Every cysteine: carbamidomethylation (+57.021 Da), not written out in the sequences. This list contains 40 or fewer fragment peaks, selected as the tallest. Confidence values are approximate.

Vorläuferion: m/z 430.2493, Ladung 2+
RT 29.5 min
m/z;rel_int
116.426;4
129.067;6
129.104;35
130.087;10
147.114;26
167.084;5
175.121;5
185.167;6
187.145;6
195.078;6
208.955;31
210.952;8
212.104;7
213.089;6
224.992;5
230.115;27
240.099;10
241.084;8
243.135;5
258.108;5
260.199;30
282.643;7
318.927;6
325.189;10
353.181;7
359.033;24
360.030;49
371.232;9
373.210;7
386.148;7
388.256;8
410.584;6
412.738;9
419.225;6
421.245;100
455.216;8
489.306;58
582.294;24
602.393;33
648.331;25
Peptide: QELTQLK, 70%; alternatively QELTQIK, 30%
I/L variants: identical fragment masses.
Measured neutral mass: 858.484 Da
Peak annotations for the first candidate: y1-H2O at 129.10 | y1-NH3 at 130.09 | y1 at 147.11 | a2 at 230.12 | b2-H2O at 240.10 | b2-NH3 at 241.08 | internal EL at 243.14 | b2 at 258.11 | y2 at 260.20 | b3-H2O at 353.18 | y3-NH3 at 371.23 | y3 at 388.26 | precursor-H2O(2+) at 421.25 | b4-NH3 at 455.22 | y4 at 489.31 | b5-H2O at 582.29 | y5 at 602.39

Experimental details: Material from Homo sapiens was analysed. Enzyme used for proteolysis: trypsin. Fragmentation: HCD.